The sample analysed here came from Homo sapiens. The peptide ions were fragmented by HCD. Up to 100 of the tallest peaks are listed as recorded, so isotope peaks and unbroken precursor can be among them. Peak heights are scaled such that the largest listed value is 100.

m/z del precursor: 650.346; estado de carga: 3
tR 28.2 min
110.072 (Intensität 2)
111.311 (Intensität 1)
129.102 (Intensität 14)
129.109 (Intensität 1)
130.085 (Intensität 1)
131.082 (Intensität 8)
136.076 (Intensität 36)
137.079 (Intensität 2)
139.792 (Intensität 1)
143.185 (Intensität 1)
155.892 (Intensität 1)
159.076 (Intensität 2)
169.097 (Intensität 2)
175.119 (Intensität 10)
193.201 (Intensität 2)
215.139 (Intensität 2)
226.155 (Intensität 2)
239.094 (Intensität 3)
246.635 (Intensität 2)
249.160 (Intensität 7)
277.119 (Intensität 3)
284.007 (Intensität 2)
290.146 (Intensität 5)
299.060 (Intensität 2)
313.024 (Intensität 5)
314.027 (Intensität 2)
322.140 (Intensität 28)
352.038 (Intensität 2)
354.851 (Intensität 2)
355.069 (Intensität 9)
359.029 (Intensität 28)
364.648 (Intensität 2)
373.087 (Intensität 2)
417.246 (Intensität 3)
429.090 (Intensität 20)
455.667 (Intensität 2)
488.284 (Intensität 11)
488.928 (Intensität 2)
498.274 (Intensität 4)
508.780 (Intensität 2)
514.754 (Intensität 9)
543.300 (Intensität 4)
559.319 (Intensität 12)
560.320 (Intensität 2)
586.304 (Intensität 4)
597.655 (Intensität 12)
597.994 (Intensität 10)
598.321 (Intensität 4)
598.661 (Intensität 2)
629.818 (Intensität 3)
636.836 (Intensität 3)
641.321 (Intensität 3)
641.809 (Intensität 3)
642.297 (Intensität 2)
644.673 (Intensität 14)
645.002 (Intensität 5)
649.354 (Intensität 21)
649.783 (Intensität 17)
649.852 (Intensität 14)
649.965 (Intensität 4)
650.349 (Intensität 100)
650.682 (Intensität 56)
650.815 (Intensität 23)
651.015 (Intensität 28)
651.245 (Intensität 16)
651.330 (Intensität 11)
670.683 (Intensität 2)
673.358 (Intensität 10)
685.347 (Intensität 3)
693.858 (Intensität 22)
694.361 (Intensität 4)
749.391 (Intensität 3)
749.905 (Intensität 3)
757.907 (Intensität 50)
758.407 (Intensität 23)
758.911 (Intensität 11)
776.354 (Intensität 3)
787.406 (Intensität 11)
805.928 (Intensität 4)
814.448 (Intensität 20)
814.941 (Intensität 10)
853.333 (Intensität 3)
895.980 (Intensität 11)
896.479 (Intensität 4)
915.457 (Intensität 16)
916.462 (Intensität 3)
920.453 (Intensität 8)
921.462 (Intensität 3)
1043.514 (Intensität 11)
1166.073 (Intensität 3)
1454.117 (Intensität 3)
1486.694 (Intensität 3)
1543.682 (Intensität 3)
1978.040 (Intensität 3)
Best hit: SAYIKNTKQQNNAALER
Chance of being right: 99%
Alternatives: none found
Chemical formula: C82H137N27O28
Calculated mass: 1948.0126 Da
Explained intensity: 64%
Protein match: Chloride intracellular channel protein 5 (CLIC5, Q9NZA1)
Residues: 282-298
Species: Homo sapiens
Precursor neutral mass: 1948.016 Da
Order taken from the database: S1-A2, T7-K8, L15-E16
Interpreted peaks: 131.082 a2; 136.076 imm(Y); 137.079 imm(Y) isotope; 159.076 b2; 175.119 y1; 322.140 b3; 417.246 y3; 488.284 y4; 508.780 b9-H2O++; 543.300 y14+++; 559.319 y5; 560.320 y5 isotope; 597.655 y15+++; 597.994 y15+++ isotope; 636.836 y11++; 644.673 p-NH3+++; 645.002 p-NH3+++ isotope; 650.349 p+++; 650.682 p+++ isotope; 651.015 p+++ 2nd isotope; 673.358 y6; 685.347 y12-NH3++; 693.858 y12++; 694.361 y12++ isotope; 749.391 y13-NH3++; 757.907 y13++; 758.407 y13++ isotope; 758.911 y13++ 2nd isotope; 787.406 y7; 805.928 y14-NH3++; 814.448 y14++; 895.980 y15++; 896.479 y15++ isotope; 915.457 y8; 916.462 y8 isotope; 1043.514 y9